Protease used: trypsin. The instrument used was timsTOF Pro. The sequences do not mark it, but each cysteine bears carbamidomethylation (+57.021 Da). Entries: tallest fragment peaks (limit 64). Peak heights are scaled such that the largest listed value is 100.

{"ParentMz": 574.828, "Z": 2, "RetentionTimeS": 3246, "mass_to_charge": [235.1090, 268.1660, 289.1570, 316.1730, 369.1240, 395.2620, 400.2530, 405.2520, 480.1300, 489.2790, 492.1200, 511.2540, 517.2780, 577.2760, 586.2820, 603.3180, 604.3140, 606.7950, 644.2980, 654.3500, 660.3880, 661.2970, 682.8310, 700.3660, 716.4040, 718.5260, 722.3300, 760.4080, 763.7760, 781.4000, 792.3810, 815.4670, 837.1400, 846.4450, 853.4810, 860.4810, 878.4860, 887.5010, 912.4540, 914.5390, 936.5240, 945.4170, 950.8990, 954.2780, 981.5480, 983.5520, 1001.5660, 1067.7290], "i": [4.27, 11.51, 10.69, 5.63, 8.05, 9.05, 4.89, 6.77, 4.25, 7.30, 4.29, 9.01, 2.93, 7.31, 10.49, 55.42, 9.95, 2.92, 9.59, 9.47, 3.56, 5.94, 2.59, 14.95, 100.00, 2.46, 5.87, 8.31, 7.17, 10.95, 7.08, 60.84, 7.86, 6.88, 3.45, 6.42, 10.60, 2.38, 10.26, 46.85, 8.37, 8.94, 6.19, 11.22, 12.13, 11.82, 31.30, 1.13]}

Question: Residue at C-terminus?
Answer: Arginine, symbol R.

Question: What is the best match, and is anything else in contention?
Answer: FSVVLNSLNR [confident]

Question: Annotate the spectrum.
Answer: {"289.1570": "y2", "489.2790": "y4", "603.3180": "y5", "716.4040": "y6", "815.4670": "y7", "914.5390": "y8", "1001.5660": "y9", "235.1090": "b2", "860.4810": "b8", "983.5520": "y9-H2O"}

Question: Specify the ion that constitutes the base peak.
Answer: It is y6 at m/z 716.4040: the last 6 residues (LNSLNR), charge 1+.